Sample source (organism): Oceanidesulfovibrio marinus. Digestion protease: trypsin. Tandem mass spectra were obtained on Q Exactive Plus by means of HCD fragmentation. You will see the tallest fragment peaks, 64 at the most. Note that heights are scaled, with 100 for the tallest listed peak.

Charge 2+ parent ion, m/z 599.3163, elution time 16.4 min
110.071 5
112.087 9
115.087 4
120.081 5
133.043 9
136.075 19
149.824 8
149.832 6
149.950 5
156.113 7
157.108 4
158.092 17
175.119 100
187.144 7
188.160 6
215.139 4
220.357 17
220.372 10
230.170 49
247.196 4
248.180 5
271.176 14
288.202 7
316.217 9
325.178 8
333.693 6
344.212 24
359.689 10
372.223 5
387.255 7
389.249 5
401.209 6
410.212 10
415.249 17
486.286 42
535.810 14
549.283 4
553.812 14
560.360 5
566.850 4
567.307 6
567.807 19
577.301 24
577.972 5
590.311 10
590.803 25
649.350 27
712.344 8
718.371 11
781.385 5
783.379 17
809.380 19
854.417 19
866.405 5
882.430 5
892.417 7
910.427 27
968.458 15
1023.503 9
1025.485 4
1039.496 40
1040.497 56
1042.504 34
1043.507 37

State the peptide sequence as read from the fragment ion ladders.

Precursor at m/z 599.3163 and 2+, hence neutral mass 1196.618 Da.

y series, C-terminal end first, starting from the mass of water plus a proton (19.018):
y1 175.119: +156.101 = R
y2 288.202: +113.083 = L/I
y3 389.249: +101.047 = T
y4 549.283: +160.034 = C(+57.02)
y5 712.344: +163.061 = Y
y6 783.379: +71.035 = A
y7 854.417: +71.038 = A
Gap between the last y ion and the whole peptide (MH+): 343.21 = N with the terminal +229.16

From a start of one proton (1.007), the b ions read from the N-terminal end:
b1 344.212: +343.205 = N with the terminal +229.16
b2 415.249: +71.037 = A
b3 486.286: +71.037 = A
b4 649.350: +163.064 = Y
b5 809.380: +160.030 = C(+57.02)
b6 910.427: +101.047 = T
b7 1023.503: +113.076 = L/I
Going from the last b ion to the whole peptide (MH+ minus water): 156.11 = R

The spectrum is assigned to (+229.16)-NAAYC(+57.02)TIR, calculated mass 1196.617 Da. The ladders do not distinguish L from I.

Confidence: 0.99
Peak labels: [(175.119, "y1"), (230.170, "whole tag"), (486.286, "b3"), (910.427, "b6"), (649.350, "b4"), (590.803, "p-NH3++"), (344.212, "b1"), (136.075, "imm. Y"), (809.380, "b5"), (854.417, "y7"), (783.379, "y6"), (415.249, "b2"), (158.092, "y1-NH3"), (271.176, "y2-NH3"), (590.311, "p-H2O++"), (133.043, "imm. C(cam)"), (1023.503, "b7"), (112.087, "imm. R-NH3"), (316.217, "a1"), (712.344, "y5"), (187.144, "int(TI-CO)"), (387.255, "a2"), (288.202, "y2"), (892.417, "b6-H2O"), (389.249, "y3"), (372.223, "y3-NH3"), (781.385, "a5"), (882.430, "a6"), (215.139, "int(TI)"), (549.283, "y4"), (157.108, "y1-H2O")]